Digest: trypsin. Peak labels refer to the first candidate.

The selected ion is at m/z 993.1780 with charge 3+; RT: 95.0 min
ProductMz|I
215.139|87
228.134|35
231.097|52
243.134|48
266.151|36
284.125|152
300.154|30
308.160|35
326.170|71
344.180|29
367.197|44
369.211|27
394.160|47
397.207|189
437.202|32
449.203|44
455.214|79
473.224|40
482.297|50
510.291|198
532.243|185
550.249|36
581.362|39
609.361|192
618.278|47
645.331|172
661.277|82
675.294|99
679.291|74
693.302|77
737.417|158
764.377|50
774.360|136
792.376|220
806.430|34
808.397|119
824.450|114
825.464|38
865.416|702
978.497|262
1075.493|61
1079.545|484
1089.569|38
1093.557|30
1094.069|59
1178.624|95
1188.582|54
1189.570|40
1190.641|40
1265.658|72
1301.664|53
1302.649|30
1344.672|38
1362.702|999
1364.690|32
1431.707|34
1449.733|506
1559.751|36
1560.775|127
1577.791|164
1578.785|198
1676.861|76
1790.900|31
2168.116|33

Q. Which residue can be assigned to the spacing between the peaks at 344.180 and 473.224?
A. They sit 129.044 apart, and that matches glutamate (E) (residue mass 129.043).

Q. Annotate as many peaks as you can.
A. 215.14 a2, 228.13 VQ internal, 231.10 TE internal, 243.13 b2, 284.13 PGE internal, 300.15 GEL internal, 326.17 b3-H2O, 344.18 b3, 394.16 TEY internal, 397.21 PGEL internal, 449.20 EYGV internal, 455.21 b4-H2O, 473.22 b4, 510.29 PGELL internal, 532.24 y4, 609.36 PGELLV internal, 618.28 b5-H2O, 645.33 y5, 675.29 b6-H2O, 693.30 b6, 764.38 a7, 774.36 b7-H2O, 792.38 b7, 808.40 y6, 865.42 y7, 978.50 y8, 1075.49 b10, 1079.55 y9, 1178.62 y10, 1188.58 b11, 1265.66 y11, 1301.66 b12, 1362.70 y12, 1431.71 y13-H2O, 1449.73 y13, 1560.78 y14-NH3, 1577.79 y14, 1578.79 y14 iso1, 1676.86 y15, 2168.12 y20-H2O

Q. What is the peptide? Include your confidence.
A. EITEYGVPGELLVQSPSVTLGYLNNER, probability 0.99

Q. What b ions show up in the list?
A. b2, b3, b4, b6, b7, b10, b11 and b12.

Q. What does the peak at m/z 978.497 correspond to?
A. mz=978.497; ion=y8; description=the last 8 residues (LGYLNNER), charge 1+

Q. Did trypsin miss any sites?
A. None.